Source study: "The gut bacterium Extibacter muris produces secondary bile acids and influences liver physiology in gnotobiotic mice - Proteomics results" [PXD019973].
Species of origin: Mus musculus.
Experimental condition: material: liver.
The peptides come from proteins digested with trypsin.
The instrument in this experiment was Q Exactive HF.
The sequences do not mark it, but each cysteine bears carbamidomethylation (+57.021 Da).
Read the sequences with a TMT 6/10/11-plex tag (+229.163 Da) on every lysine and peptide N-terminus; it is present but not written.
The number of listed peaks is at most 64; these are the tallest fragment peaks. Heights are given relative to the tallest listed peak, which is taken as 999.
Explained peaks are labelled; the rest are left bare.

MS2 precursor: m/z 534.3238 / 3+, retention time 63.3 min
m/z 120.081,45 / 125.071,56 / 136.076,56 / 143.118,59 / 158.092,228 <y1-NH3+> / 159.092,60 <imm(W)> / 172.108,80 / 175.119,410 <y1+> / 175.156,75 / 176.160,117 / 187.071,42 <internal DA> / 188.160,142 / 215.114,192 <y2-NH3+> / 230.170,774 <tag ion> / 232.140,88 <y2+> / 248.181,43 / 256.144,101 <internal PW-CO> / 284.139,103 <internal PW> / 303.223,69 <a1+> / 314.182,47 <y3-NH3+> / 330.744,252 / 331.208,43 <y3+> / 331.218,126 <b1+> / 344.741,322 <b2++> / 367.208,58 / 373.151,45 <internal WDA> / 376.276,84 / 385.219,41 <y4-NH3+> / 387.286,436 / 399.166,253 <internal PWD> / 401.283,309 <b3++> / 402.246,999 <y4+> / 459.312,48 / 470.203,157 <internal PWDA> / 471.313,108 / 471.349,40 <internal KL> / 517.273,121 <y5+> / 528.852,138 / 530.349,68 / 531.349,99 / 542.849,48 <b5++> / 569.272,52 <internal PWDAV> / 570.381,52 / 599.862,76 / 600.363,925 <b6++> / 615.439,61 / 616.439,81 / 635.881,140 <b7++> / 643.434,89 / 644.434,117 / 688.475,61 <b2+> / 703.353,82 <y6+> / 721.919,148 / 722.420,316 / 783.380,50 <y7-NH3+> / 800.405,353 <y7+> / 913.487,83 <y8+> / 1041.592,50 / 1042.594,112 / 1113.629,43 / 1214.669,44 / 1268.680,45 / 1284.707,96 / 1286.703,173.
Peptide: TKLPWDAVGR (secure, 99%)
Modified residues: only the fixed ones
Matched intensity: 65%
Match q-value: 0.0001
Residues whose order the peaks leave open: none